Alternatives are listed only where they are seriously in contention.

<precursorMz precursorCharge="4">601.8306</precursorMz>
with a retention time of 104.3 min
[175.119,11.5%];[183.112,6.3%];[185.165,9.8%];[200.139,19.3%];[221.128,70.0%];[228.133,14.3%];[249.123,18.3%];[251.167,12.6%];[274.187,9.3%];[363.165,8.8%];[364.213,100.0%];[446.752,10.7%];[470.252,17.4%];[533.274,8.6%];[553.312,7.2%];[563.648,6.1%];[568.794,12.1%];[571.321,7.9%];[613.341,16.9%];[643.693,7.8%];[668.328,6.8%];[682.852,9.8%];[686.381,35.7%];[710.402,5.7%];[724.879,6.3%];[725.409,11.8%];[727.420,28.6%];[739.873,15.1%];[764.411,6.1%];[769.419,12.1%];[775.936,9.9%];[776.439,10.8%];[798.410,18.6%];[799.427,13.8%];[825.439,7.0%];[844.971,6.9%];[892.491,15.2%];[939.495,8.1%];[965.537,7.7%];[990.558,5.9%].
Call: TFNIAGLHTGQVIIPDPELRGR
Confidence in the match: 90%
Modifications: none | Formula: C107H174N32O31 | Matched intensity: 63% | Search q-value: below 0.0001 | Source protein: cysteine-S-conjugate beta-lyase (SPO3220, Q5LNI4) | Location: 236-257 | Taxon: Ruegeria pomeroyi | Precursor neutral mass: 2403.293 Da
Fragment ions:
175.119,y1
251.167,y4(2+)
727.420,y6
364.213,y6(2+)
939.495,y8
470.252,y8(2+)
725.409,y13(2+)
775.936,y14(2+)
643.693,y18(3+)
249.123,b2
363.165,b3
613.341,y5-17
892.491,y16-17(2+)
221.128,a2
200.139,internal NI-28
228.133,internal NI
553.312,internal PELRG
776.439,y14(2+) isotope

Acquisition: Species in the dataset: Alteromonas macleodii and Ruegeria pomeroyi DSS-3. Digest: trypsin. The spectra were recorded on Orbitrap Fusion.